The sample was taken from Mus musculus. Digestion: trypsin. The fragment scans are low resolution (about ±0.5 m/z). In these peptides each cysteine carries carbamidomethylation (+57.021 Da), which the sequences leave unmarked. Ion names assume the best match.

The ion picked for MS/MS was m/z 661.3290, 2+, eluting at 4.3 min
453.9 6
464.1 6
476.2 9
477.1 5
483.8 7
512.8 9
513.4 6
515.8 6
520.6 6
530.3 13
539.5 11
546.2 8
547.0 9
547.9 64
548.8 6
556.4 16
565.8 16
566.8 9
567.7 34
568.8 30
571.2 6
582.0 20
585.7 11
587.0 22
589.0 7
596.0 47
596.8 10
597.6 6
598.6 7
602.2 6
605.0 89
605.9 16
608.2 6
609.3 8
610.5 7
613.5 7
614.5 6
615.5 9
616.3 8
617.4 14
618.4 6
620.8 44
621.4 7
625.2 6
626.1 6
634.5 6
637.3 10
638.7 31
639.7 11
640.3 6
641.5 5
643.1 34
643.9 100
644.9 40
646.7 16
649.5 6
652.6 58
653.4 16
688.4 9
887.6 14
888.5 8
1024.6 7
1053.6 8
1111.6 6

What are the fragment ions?
y5 (530.3); y6 (617.4); y7 (688.4); y9 (887.6); y10 (1024.6); y10^2+ (512.8); y11 (1111.6); y11^2+ (556.4); y12^2+ (605.0); b6 (634.5); b11 (1053.6); b12^2+ or y12-18^2+ (596.0); p-18^2+ (652.6); y6 13C (618.4); y9 13C (888.5)

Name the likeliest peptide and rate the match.
IPSHAQASSSSHI
Conf.: near certain, 99%
Alternative assignments: none close

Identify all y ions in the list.
y5, y6, y7, y9, y10, y11 and y12.

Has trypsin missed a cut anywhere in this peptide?
No.